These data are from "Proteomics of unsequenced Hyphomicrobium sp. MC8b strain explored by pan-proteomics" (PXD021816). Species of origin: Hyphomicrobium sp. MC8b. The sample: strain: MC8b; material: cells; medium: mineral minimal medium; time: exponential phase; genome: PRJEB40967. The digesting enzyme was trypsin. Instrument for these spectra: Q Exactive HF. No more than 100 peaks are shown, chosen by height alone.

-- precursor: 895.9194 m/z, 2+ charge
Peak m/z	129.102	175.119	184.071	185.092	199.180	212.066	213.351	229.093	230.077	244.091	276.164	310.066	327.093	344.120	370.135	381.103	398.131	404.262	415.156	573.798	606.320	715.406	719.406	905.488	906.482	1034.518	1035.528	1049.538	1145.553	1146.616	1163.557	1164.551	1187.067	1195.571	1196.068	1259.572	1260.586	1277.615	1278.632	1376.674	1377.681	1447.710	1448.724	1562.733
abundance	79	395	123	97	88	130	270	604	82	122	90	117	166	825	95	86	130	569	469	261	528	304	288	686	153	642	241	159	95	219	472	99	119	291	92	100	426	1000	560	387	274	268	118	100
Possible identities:
1. NNDAVNEEWISDKTR | 99%
Modifications: none
Elemental formula: C74H115N23O29
Mass error: +0.6 ppm
Intensity explained: 74%
Cleavages seen: 12 of 14
Fragment annotation:
y10	1277.615
b3	344.120
y7	905.488
y8	1034.518
b2	229.093
y3	404.262
y5	606.320
y9	1163.557
b4	415.156
y10-NH3	1260.586
y1	175.119
y11	1376.674
y6	719.406
y11 M+1	1377.681
y12	1447.710
y8 M+1	1035.528
b3-NH3	327.093
b4-NH3	398.131
b2-NH3	212.066
internal-NE	244.091
y12 M+1	1448.724
y13	1562.733
y9 M+1	1164.551
y9-H2O	1145.553
y2	276.164
internal-ND	230.077